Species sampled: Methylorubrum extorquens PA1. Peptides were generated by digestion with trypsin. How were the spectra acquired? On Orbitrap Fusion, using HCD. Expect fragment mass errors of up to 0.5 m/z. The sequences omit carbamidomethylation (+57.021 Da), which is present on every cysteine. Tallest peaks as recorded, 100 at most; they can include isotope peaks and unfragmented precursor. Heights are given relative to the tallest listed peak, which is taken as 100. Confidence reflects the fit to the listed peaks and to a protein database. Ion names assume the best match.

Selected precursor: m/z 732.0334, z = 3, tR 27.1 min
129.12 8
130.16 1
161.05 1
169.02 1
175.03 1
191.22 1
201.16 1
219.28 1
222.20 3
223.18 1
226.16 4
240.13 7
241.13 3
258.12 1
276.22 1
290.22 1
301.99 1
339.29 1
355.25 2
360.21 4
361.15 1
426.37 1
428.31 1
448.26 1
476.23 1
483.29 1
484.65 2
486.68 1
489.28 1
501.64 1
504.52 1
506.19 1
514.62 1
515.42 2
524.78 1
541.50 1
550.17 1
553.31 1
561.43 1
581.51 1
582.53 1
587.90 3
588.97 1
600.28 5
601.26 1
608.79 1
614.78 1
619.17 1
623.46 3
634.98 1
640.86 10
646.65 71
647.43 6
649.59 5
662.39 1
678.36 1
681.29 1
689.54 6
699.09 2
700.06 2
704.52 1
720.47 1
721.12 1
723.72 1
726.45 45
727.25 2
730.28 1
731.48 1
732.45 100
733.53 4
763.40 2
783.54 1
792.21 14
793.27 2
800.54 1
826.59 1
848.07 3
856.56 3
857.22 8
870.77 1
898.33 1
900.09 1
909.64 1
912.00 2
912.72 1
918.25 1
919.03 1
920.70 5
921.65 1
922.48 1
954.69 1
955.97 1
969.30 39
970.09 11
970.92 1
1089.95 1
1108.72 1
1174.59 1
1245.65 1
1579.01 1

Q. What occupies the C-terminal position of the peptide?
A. It is arginine (R).

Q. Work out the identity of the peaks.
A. 646.65 y19^3; 726.45 precursor-H2O^3; 969.30 y19^2; 792.21 y16^2; 857.22 y8-NH3; 240.13 b2-H2O; 689.54 b14^2; 600.28 y12^2; 920.70 y18^2; 649.59 y13^2; 360.21 y3; 699.09 y14^2; 355.25 b3; 763.40 y15^2; 258.12 b2; 361.15 y3 M+1

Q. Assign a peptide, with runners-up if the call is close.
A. EKPQEGEVVAVGPGARDDQGR
Confidence in the match: confident

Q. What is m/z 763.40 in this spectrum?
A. mz=763.40; ion=y15^2; description=the last 15 residues (EVVAVGPGARDDQGR), charge 2+

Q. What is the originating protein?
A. Co-chaperonin GroES (groES, B7KWC2), residues 33 to 53.